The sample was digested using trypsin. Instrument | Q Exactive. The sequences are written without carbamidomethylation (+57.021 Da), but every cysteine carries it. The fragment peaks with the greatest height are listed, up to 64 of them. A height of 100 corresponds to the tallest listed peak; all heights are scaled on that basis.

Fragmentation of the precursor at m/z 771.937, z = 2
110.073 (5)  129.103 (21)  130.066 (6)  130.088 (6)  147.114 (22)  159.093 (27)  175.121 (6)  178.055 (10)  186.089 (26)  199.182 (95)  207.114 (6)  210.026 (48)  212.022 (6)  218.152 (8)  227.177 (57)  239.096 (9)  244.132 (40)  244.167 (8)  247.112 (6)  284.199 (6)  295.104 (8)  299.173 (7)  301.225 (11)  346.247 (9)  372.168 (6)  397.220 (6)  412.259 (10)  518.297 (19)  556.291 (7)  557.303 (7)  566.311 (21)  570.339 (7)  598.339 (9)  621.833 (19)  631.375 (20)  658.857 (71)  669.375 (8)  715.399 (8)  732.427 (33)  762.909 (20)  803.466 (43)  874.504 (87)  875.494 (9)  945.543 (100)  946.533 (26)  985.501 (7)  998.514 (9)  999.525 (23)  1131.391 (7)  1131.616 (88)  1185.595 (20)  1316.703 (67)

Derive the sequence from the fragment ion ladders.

For precursor m/z 771.937 and charge 2+: neutral mass 1541.859 Da.

y-ion series, C-terminus onward, starting at 19.018 (water plus a proton):
y1 147.114: +128.096 = K
y2 218.152: +71.038 = A
y3 346.247: +128.095 = K
y5 518.297: +172.050 = maybe D + G; order not shown
y6 631.375: +113.078 = L/I
y7 732.427: +101.052 = T
y8 803.466: +71.039 = A
y9 874.504: +71.038 = A
y10 945.543: +71.039 = A
y11 1131.616: +186.073 = W
y13 1316.703: +185.087 = maybe A + N, or G + Q; order not shown
From the final y ion to the whole peptide (MH+): 226.16 = a gap consistent with L/I + L/I

Series: b; read from: N-terminus; start: a proton (1.007):
b2 227.177: +226.170 = a gap consistent with L/I + L/I
b3 284.199: +57.022 = G
b4 412.259: +128.060 = Q
b5 598.339: +186.080 = W
b6 669.375: +71.036 = A

Together the steps give [gap 226.170]GQWAAATL[gap 172.050]KAK, with each open stretch written as its mass. Mass does not tell L from I, so L stands for either.

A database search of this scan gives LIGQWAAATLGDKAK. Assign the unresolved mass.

LI accounts for the 226.170 gap (calc. 226.168).
GD accounts for the 172.050 gap (calc. 172.048).
Its calculated mass is 1541.857 Da, and the precursor gives 1541.859.

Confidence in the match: 99%
Interpreted peaks: {"y1-H2O": 129.103, "y1-NH3": 130.088, "y1": 147.114, "imm W": 159.093, "internal GQ": 186.089, "a2": 199.182, "y2": 218.152, "b2": 227.177, "internal DK": 244.132, "b3": 284.199, "internal IGQ": 299.173, "y3": 346.247, "internal GQW": 372.168, "b4": 412.259, "y5": 518.297, "y11++": 566.311, "b5": 598.339, "y12-NH3++": 621.833, "y6": 631.375, "y13++": 658.857, "b6": 669.375, "y14++": 715.399, "y7": 732.427, "y8": 803.466, "y9": 874.504, "y10": 945.543, "y11": 1131.616, "y13": 1316.703}